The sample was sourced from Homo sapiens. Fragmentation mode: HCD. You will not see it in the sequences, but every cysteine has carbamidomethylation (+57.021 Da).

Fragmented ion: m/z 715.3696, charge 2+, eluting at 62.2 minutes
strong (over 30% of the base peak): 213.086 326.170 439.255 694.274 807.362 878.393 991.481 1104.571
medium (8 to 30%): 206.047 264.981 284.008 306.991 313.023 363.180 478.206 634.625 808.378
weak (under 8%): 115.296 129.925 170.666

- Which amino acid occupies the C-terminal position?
  Residue: arginine (R).

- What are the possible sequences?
  1. PDILLALTDDMGR - almost certain, 99%

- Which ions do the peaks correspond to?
  b2 at 213.086; b3 at 326.170; y3 at 363.180; b4 at 439.255; y4 at 478.206; y6 at 694.274; y7 at 807.362; y8 at 878.393; y9 at 991.481; y10 at 1104.571

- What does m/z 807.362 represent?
  m/z 807.362 = y7; the last 7 residues (LTDDMGR), charge 1+.

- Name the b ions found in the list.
  b2, b3 and b4.

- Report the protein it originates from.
  Lecithin retinol acyltransferase (LRAT, O95237), residues 75 to 87.

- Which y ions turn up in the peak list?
  y3, y4, y6, y7, y8, y9 and y10.